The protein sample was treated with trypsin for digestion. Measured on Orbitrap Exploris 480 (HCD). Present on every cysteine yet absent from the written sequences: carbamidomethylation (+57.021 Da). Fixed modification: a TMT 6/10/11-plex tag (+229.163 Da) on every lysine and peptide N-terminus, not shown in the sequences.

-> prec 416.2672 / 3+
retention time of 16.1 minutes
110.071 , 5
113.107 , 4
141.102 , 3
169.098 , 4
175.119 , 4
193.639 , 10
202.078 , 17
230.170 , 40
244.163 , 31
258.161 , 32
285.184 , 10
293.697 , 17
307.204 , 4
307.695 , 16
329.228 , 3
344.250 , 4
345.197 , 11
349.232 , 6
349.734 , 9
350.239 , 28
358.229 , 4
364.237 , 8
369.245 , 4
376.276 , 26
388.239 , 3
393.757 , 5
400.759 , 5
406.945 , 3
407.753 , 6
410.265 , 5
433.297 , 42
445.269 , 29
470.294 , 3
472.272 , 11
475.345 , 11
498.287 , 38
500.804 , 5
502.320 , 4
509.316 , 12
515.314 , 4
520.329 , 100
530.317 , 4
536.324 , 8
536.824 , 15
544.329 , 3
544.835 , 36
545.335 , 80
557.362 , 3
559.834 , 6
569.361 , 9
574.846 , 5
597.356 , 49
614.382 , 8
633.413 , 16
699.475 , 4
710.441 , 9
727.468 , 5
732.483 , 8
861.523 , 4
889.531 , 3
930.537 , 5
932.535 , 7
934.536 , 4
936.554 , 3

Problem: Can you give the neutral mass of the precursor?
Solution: With 1.00728 as the proton mass, (m/z − 1.00728) × 3 = 1245.780 Da.

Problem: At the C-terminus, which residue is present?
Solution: K, that is, lysine.

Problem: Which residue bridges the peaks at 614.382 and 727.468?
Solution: That is a gap of 113.086, so it matches leucine or isoleucine (L/I) (residue mass 113.084).

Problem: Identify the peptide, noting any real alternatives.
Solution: REVISGK - 0.99

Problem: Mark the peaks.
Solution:
* 376.276 = y1 +K
* 433.297 = y2 +G
* 520.329 = y3 +S
* 633.413 = y4 +I
* 732.483 = y5 +V
* 861.523 = y6 +E
* 193.639 = b1++ +R
* 515.314 = b2 +E
* 258.161 = b2++
* 614.382 = b3 +V
* 307.695 = b3++
* 727.468 = b4 +I
* 364.237 = b4++
* 407.753 = b5++ +S
* 502.320 = y3-H2O
* 358.229 = y5-NH3++
* 498.287 = b2-NH3
* 597.356 = b3-NH3
* 710.441 = b4-NH3
* 699.475 = a4
* 410.265 = precursor-H2O+++
* 230.170 = intact tag

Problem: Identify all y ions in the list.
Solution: y1, y2, y3, y4, y5 and y6.